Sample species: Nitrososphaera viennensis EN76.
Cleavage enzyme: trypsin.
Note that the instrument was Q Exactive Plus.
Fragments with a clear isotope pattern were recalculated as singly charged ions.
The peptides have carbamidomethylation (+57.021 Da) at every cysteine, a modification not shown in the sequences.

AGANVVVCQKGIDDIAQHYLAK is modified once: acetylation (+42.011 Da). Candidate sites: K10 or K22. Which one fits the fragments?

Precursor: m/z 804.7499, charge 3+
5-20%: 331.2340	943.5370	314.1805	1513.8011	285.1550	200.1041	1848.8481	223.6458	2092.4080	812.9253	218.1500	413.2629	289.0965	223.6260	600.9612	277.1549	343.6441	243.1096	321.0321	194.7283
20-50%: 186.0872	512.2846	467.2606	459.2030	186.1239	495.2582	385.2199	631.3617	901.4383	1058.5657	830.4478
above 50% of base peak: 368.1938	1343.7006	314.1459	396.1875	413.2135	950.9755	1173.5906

The ion evidence from y(5) at 631.3617, y(10) at 1173.5906 and y(12) at 1343.7006 matches a modified K10 and not a modification on K22. Site assignment: K10 (AGANVVVCQK(+42.01)GIDDIAQHYLAK).

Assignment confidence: highly likely, 90%
Labelled peaks: 186.09 [AN internal], 200.10 [b(3)], 218.15 [y(2)], 243.11 [GAN internal], 277.15 [YL internal], 285.16 [ANV internal], 289.10 [CQ internal], 314.15 [b(4)], 331.23 [y(3)], 385.22 [a(5)], 396.19 [b(5)-17], 413.21 [b(5)], 459.20 [CQK(+42.01) internal], 495.26 [b(6)-17], 512.28 [b(6)], 631.36 [y(5)], 812.93 [y(14)-17^2+], 830.45 [y(7)], 901.44 [y(15)^2+], 943.54 [y(8)], 950.98 [y(16)^2+], 1058.57 [y(9)], 1173.59 [y(10)], 1343.70 [y(12)], 1513.80 [y(13)]